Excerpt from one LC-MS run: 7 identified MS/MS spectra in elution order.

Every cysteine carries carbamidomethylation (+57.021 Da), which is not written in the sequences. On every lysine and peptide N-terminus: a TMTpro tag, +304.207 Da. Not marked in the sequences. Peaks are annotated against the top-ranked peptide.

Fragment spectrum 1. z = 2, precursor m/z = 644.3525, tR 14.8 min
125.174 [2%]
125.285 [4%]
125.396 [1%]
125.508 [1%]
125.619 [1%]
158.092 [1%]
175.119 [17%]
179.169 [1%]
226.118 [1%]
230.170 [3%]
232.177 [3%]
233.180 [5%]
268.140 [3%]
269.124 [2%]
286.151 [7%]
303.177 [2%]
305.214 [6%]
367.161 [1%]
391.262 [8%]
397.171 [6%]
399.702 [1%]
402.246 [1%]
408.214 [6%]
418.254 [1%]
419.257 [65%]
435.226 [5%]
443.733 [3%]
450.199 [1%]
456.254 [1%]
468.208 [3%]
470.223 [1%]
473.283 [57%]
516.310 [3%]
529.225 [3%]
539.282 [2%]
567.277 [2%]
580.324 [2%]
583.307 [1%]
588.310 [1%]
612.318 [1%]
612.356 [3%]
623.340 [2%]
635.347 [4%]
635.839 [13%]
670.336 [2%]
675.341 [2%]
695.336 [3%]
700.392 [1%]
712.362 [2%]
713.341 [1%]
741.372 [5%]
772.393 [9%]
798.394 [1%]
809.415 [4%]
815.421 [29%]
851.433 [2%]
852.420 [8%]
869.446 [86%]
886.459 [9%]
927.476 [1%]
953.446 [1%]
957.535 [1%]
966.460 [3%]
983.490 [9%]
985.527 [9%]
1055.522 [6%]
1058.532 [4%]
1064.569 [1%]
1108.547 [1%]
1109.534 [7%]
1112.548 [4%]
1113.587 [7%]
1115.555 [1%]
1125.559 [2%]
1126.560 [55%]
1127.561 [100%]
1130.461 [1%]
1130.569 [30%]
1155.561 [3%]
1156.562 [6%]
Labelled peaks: y1-NH3 (158.092), y1 (175.119), y2-NH3 (286.151), y2 (303.177), whole tag (305.214), a1 (391.262), PPSD internal (397.171), y3 (402.246), b1 (419.257), y8++ (435.226), y4-NH3 (456.254), PPSDA internal (468.208), PSDAV internal (470.223), y4 (473.283), b2 (516.310), PPSDAV internal (567.277), y5 (588.310), parent-H2O++ (635.347), parent-NH3++ (635.839), y6 (675.341), b4 (700.392), y7 (772.393), b5-NH3 (798.394), b5 (815.421), y8-H2O (851.433), y8-NH3 (852.420), y8 (869.446), b6 (886.459), a7 (957.535), b7 (985.527), b8 (1113.587)
Possible peptides: {"NPPSDAVQR": "confident, 99%"}

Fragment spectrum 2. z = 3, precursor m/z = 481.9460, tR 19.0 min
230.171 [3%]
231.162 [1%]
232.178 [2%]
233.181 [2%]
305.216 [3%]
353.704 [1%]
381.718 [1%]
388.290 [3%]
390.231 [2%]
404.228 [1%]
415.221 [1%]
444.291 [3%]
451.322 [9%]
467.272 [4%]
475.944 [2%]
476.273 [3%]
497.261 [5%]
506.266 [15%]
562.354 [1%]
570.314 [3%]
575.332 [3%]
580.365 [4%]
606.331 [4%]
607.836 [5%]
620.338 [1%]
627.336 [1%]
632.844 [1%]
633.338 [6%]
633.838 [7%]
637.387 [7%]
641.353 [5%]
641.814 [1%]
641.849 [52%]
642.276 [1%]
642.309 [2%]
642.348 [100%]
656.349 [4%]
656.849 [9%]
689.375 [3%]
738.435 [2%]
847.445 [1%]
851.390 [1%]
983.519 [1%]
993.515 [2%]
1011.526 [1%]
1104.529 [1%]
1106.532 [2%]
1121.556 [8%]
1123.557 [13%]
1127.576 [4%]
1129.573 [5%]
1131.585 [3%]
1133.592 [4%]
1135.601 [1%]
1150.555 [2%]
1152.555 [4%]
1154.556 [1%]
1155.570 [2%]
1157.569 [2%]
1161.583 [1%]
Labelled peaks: b1++ (231.162), whole tag (305.216), b3++ (353.704), b4++ (404.228), y1 (451.322), parent-H2O+++ (475.944), parent-NH3+++ (476.273), b6++ (497.261), y2-H2O (562.354), b2-NH3 (575.332), y2 (580.365), y3 (637.387), b3-NH3 (689.375), y4 (738.435), b5-NH3 (847.445), y6 (983.519), b6 (993.515)
Possible peptides: {"RMNTGEK": "fairly confident, 90%"}

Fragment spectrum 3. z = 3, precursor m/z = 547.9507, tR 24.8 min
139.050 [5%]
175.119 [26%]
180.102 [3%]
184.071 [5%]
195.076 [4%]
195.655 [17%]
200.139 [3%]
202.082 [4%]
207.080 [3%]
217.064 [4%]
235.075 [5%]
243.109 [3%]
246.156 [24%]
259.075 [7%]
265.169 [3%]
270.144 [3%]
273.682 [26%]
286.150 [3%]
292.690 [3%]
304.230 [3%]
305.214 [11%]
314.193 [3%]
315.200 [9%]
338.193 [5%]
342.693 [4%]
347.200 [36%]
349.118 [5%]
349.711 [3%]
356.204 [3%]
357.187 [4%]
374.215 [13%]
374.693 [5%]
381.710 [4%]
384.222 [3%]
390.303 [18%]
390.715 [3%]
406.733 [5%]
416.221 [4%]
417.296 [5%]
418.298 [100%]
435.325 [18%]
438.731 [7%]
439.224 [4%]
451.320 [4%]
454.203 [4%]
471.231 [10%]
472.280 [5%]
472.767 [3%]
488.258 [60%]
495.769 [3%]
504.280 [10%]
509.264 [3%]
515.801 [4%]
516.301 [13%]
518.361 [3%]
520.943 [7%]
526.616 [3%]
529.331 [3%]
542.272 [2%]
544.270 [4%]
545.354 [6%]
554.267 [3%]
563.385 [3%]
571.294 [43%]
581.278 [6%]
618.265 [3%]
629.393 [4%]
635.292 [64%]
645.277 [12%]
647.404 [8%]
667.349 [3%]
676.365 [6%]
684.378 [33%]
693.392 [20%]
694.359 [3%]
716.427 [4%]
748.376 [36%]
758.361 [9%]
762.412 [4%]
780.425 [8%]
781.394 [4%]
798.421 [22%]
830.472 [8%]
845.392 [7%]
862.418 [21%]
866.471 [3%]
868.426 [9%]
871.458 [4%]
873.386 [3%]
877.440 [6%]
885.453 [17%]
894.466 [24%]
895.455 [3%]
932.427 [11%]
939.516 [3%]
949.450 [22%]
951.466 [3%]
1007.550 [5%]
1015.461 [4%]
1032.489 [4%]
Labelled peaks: y1 (175.119), SN-H2O internal (184.071), SN internal (202.082), M(ox)S-CO internal (207.080), M(ox)S-H2O internal (217.064), M(ox)S internal (235.075), NQ internal (243.109), y2 (246.156), whole tag (305.214), y6-CH4SO++ (342.693), M(ox)SN internal (349.118), y3-H2O (356.204), y3-NH3 (357.187), y3 (374.215), y6++ (374.693), a1 (390.303), b1 (418.298), y4-NH3 (471.231), y4 (488.258), a2 (518.361), parent-CH4SO+++ (526.616), b2-NH3 (529.331), parent-NH3+++ (542.272), y5-CH4SO (571.294), y5-NH3 (618.265), b3-CH4SO (629.393), y5 (635.292), b3-NH3 (676.365), y6-CH4SO (684.378), b3 (693.392), b4-CH4SO (716.427), y6 (748.376), b4-H2O (762.412), b4 (780.425), y7-CH4SO (798.421), b5-CH4SO (830.472), y7-NH3 (845.392), y7 (862.418), a5 (866.471), b5-NH3 (877.440), y8-CH4SO (885.453), b5 (894.466), y8-NH3 (932.427), y8 (949.450), b6 (1007.550), y9-CH4SO (1032.489)
Possible peptides: {"IQM(ox)SNLM(ox)NQAR": "confident, 99%"}

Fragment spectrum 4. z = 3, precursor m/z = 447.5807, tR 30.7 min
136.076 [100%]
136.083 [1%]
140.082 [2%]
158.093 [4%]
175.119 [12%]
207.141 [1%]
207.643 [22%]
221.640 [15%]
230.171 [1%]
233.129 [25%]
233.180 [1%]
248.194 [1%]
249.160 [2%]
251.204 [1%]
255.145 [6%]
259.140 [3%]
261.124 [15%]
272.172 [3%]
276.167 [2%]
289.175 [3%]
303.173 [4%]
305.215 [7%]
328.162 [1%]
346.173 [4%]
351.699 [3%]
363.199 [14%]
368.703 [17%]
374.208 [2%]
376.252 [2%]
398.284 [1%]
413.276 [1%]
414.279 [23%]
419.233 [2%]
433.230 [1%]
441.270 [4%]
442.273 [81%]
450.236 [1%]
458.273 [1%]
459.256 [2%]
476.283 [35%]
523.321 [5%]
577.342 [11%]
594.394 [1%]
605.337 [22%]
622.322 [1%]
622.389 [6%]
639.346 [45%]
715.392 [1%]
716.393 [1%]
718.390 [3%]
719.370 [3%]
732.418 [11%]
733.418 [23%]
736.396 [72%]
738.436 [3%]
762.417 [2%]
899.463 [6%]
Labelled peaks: immonium Y (136.076), y1-NH3 (158.093), y1 (175.119), b1++ (221.640), YP-CO internal (233.129), y2-NH3 (259.140), YP internal (261.124), y2 (276.167), b2++ (303.173), whole tag (305.215), y3-NH3 (346.173), b3++ (351.699), y3 (363.199), y6++ (368.703), PYI internal (374.208), a1 (414.279), b4++ (433.230), b1 (442.273), y7++ (450.236), y4-H2O (458.273), y4-NH3 (459.256), y4 (476.283), a2 (577.342), b2 (605.337), y5-NH3 (622.322), y5 (639.346), y6-H2O (718.390), y6-NH3 (719.370), y6 (736.396), y7 (899.463)
Possible peptides: {"HYPYISTR": "confident, 99%"}

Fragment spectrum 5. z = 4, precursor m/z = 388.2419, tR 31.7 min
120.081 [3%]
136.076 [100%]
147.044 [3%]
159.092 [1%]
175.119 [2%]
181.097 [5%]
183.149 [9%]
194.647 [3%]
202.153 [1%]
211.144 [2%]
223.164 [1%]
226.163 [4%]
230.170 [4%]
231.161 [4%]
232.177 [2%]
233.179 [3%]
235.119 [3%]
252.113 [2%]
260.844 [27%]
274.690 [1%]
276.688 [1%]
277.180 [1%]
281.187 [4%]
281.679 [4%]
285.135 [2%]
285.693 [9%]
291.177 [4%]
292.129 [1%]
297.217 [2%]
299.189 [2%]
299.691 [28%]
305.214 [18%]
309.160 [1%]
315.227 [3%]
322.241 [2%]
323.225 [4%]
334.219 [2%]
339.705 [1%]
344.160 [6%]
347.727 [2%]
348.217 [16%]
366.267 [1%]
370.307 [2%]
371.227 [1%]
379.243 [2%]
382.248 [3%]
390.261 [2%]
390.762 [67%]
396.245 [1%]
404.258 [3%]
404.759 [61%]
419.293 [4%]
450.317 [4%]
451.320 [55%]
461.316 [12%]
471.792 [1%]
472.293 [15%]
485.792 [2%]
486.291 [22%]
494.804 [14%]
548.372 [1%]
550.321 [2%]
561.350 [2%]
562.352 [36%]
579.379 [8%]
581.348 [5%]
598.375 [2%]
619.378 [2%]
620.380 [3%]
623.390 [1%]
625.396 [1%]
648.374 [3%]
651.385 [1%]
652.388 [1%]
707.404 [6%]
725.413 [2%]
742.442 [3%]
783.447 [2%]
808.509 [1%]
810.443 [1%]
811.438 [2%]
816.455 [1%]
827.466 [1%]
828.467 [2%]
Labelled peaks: immonium Y (136.076), PL-CO internal (183.149), PL internal (211.144), y1++ (226.163), b1++ (231.161), HP internal (235.119), y2-NH3++ (281.679), b2-NH3++ (291.177), YQ internal (292.129), b2++ (299.691), whole tag (305.214), b3-NH3++ (339.705), b3++ (348.217), b4-NH3++ (396.245), b4++ (404.759), y1 (451.320), b1 (461.316), b5++ (486.291), b6++ (550.321), y2-NH3 (562.352), y2 (579.379), b2-NH3 (581.348), b2 (598.375), y3-NH3 (725.413), y3 (742.442), b4 (808.509)
Possible peptides: {"RHPLYQK": "confident, 98%"}

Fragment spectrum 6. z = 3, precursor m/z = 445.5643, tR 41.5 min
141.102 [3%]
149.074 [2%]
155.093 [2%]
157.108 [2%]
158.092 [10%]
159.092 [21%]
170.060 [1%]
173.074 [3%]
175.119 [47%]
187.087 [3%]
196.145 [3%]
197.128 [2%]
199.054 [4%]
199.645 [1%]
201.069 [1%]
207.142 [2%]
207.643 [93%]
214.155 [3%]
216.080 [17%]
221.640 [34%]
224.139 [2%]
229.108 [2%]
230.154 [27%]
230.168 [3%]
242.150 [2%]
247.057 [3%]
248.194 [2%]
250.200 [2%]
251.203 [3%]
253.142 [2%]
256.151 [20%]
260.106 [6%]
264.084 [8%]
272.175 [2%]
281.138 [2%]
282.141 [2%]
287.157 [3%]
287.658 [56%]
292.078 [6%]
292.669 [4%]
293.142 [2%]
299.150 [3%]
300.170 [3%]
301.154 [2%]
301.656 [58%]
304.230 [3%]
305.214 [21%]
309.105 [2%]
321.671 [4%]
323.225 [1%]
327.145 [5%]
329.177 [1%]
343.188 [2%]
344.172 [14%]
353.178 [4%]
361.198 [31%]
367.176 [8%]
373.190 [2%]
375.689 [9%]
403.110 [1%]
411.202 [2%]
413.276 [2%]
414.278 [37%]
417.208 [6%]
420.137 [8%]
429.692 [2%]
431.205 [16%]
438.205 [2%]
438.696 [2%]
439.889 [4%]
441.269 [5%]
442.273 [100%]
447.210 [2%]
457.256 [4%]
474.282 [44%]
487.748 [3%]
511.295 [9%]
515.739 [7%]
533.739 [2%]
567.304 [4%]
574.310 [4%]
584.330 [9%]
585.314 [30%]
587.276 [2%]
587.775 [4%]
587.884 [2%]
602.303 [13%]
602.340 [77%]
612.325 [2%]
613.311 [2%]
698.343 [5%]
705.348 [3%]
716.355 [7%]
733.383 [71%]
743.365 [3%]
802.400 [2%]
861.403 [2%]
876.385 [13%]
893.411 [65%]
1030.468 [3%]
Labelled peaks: y1-H2O (157.108), y1-NH3 (158.092), immonium W (159.092), y1 (175.119), QL-CO internal (214.155), b1++ (221.640), QL internal (242.150), MQ internal (260.106), CM-CO internal (264.084), LW-CO internal (272.175), CM internal (292.078), LW internal (300.170), b2++ (301.656), whole tag (305.214), y2-H2O (343.188), y2-NH3 (344.172), y2 (361.198), b3++ (367.176), MQL internal (373.190), a1 (414.278), CMQ internal (420.137), b4++ (431.205), y6-NH3++ (438.696), parent-NH3+++ (439.889), b1 (442.273), y6++ (447.210), y3-NH3 (457.256), y3 (474.282), b5++ (487.748), a2 (574.310), y4-H2O (584.330), y4-NH3 (585.314), b2 (602.303), y4 (602.340), a3 (705.348), y5-NH3 (716.355), y5 (733.383), b4 (861.403), y6-NH3 (876.385), y6 (893.411)
Possible peptides: {"HCMQLWR": "confident, 99%"}

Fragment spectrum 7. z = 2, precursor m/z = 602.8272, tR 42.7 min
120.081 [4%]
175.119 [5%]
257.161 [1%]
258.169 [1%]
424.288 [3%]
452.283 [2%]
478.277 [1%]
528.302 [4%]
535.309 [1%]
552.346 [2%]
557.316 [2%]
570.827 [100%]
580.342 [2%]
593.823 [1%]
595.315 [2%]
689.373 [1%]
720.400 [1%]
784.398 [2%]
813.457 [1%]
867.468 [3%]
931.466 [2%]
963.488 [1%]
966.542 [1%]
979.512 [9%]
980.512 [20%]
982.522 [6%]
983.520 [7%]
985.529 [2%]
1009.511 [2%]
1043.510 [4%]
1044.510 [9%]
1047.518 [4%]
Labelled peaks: immonium F (120.081), y1 (175.119), y2-NH3 (257.161), a1 (424.288), b1 (452.283), y4 (478.277), a2 (552.346), parent-CH4SO++ (570.827), b2 (580.342), parent-H2O++ (593.823), y6-CH4SO (689.373), b4-CH4SO (720.400), b4 (784.398), b5-CH4SO (867.468), b5 (931.466), b6-CH4SO (966.542)
Possible peptides: {"FQM(ox)GFVR": "fairly confident, 90%"}

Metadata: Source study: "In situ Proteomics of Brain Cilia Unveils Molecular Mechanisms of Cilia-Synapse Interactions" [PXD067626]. Sample source (organism): Mus musculus. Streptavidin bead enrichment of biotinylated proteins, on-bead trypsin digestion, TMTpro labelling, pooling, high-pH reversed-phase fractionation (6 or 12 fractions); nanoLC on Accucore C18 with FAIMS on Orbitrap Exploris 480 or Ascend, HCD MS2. Experimental condition: extract: streptavidin-enriched biotinylated proteins; fraction: fraction 11. The enzyme used for digestion was trypsin. Frag. method: HCD.